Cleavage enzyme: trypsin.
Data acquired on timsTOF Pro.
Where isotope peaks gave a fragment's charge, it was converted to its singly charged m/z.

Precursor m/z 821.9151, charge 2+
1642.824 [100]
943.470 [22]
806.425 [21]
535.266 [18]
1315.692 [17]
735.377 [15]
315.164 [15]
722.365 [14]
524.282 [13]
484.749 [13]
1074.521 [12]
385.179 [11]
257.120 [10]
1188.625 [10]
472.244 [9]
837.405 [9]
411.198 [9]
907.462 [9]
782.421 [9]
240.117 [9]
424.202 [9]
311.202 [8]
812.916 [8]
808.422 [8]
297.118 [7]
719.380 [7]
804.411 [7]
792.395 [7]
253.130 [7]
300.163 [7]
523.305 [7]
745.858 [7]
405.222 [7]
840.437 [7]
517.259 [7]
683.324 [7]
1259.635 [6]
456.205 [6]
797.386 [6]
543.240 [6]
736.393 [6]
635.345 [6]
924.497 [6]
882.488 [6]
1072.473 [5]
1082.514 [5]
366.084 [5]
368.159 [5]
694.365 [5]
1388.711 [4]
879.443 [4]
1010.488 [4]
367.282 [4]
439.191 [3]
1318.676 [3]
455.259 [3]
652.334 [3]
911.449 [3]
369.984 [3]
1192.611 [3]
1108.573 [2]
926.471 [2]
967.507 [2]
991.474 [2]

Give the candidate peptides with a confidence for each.
  ANAAGALMHATVTTEGK (0.99)

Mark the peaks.
b3 = 257.120, y3-18 = 315.164, b5-17 = 368.159, b5 = 385.179, b6-17 = 439.191, y9^2 = 472.244, y5-18 = 517.259, y5 = 535.266, b8-17 = 683.324, y7 = 735.377, y8 = 806.425, p-18^2 = 812.916, b9 = 837.405, y9-17 = 926.471, y9 = 943.470, b11-18 = 991.474, y10 = 1074.521, b12 = 1108.573, y13 = 1315.692, p = 1642.824

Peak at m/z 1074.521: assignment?
What appears at m/z 1074.521 is y10, namely the last 10 residues (MHATVTTEGK), charge 1+.

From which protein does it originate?
Radial spoke head 14 homolog (Rsph14, Q9D3W1), residues 247 to 263.

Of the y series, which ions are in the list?
y5, y7, y8, y9, y10 and y13.

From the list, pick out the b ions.
b3, b5, b9 and b12.